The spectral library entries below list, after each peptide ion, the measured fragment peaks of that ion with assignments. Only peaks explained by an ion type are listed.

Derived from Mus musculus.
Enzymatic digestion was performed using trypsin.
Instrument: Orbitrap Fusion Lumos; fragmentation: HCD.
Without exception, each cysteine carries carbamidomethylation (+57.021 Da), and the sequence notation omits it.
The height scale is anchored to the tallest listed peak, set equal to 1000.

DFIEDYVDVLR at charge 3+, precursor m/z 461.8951
• 879.45;83 y7
• 601.36;210 y5
• 502.30;1000 y4
• 387.27;256 y3
• 358.16;133 internal-IED
• 288.20;382 y2
• 271.17;125 y2-NH3
• 263.10;247 b2
• 243.13;93 internal-IE
• 235.11;458 a2
• 175.12;249 y1
• 136.07;240 imm. Y
Match confidence: secure

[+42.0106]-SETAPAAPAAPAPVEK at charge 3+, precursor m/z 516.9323
• 1021.56;78 y11
• 950.52;97 y10
• 879.49;636 y9
• 782.44;162 y8
• 711.40;319 y7
• 652.29;202 b7-H2O
• 640.36;1000 y6
• 581.25;130 b6-H2O
• 543.31;117 y5
• 494.26;85 internal-PAPVE
• 479.26;87 internal-PAAPAA
• 472.27;737 y4
• 440.25;231 y9²⁺
• 431.17;71 b4
• 413.16;363 b4-H2O
• 408.22;192 internal-PAAPA
• 365.22;63 internal-PAPV
• 360.14;127 b3
• 342.13;610 b3-H2O
• 326.17;119 internal-PVE
• 320.69;201 y6²⁺
• 311.17;135 internal-APAA
• 276.15;138 y2
• 258.14;94 y2-H2O
• 241.08;168 b2-H2O
• 240.13;716 internal-APA
• 169.10;508 internal-AP
• 141.10;209 internal-AP-CO
• 130.05;81 b1
Match confidence: secure

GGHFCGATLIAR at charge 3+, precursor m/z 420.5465
• 770.30;110 b8-H2O
• 687.26;150 b7
• 683.42;76 y7-H2O
• 659.27;113 a7
• 616.23;169 b6
• 588.23;59 a6
• 573.37;391 y5
• 559.21;84 b5
• 531.21;54 a5
• 472.32;533 y4
• 399.18;133 b4
• 371.18;150 a4
• 359.24;1000 y3
• 342.21;84 y3-NH3
• 285.13;49 internal-HF
• 257.14;50 internal-HF-CO
• 252.11;333 b3
• 246.15;468 y2
• 234.10;94 b3-H2O
• 229.13;224 y2-NH3
• 227.17;51 internal-LI
• 224.11;57 a3
• 215.14;78 internal-TL
• 199.18;80 internal-LI-CO
• 187.14;201 internal-TL-CO
• 175.12;394 y1
• 158.09;83 y1-NH3
• 120.08;106 imm. F
Match confidence: secure

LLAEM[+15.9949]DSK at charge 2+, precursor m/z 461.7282
• 809.37;130 y7
• 696.28;1000 y6
• 678.27;17 y6-H2O
• 625.25;159 y5
• 607.24;65 y5-H2O
• 496.21;476 y4
• 479.14;18 internal-EM[+15.9949]DS
• 350.10;131 internal-M[+15.9949]DS
• 227.17;133 b2
• 201.09;86 internal-AE
• 199.18;730 a2
• 185.13;17 internal-LA
• 173.09;31 internal-AE-CO
• 157.13;17 internal-LA-CO
• 147.11;45 y1
• 129.10;43 y1-H2O
Match confidence: probable

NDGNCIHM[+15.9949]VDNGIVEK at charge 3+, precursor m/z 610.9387
• 1157.56;484 y10
• 1093.56;350 y10-CH4SO
• 1020.50;366 y9
• 956.50;392 y9-CH4SO
• 873.46;318 y8
• 774.39;468 y7
• 659.37;541 y6
• 579.28;588 y10²⁺
• 545.33;398 y5
• 375.22;1000 y3
• 276.15;719 y2
• 258.14;435 y2-H2O
• 230.08;466 b2
• 202.08;312 a2
• 147.11;341 y1
Match confidence: secure